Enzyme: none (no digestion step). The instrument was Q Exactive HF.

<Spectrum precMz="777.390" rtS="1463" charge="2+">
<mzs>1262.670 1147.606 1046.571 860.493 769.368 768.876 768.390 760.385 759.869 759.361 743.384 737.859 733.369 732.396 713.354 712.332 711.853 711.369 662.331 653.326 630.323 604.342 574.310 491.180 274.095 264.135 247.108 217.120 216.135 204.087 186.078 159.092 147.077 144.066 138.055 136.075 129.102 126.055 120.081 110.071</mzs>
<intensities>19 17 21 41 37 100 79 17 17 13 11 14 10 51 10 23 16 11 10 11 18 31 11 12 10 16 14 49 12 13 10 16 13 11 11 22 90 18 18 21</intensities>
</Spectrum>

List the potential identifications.
QYDTWKQSTQRL (99%)

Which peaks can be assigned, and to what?
Imm-Y: 136.075
Imm-W: 159.092
a2: 264.135
b4-NH3: 491.180
y9++: 574.310
y5: 604.342
b11++: 711.853
y11++: 713.354
y6: 732.396
p-H2O++: 768.390
p-NH3++: 768.876
p-NH3++ isotope: 769.368
y7: 860.493
y8: 1046.571
y9: 1147.606
y10: 1262.670

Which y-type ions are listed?
y5, y6, y7, y8, y9, y10 and y11.

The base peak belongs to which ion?
Peak at m/z 768.876, assigned p-NH3++: the whole peptide after loss of ammonia.